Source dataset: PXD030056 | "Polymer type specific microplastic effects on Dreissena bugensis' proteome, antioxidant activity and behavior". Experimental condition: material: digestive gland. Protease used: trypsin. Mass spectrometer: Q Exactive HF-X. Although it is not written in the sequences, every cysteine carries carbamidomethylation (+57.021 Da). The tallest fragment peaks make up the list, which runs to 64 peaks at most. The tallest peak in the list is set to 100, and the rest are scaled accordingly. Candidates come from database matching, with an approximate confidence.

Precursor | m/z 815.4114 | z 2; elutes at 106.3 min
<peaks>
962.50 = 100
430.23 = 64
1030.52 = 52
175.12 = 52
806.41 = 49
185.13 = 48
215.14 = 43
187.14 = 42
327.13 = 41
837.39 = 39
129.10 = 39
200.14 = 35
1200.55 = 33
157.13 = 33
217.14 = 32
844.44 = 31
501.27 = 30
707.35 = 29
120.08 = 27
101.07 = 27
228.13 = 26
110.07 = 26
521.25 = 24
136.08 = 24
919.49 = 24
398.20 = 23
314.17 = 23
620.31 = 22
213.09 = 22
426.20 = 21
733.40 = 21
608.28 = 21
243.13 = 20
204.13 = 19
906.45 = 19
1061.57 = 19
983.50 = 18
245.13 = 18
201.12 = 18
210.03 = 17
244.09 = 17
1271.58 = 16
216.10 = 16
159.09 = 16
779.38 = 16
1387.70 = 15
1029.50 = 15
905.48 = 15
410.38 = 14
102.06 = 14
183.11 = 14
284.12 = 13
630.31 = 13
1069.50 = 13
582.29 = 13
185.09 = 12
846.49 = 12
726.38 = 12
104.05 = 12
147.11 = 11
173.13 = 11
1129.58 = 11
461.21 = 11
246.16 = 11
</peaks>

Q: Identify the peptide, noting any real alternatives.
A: LEPDNVGVVVFGNDR
ID confidence: 99%
Alternative assignments: nothing close

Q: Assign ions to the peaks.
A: 102.06 = immonium E, 120.08 = immonium F, 175.12 = y1, 215.14 = a2, 243.13 = b2, 327.13 = internal-PDN, 426.20 = internal-PDNV, 461.21 = y4, 582.29 = internal-PDNVGV, 608.28 = y5, 707.35 = y6, 806.41 = y7, 905.48 = y8, 906.45 = b9-NH3, 962.50 = y9, 1061.57 = y10, 1387.70 = y13

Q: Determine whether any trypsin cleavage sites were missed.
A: None.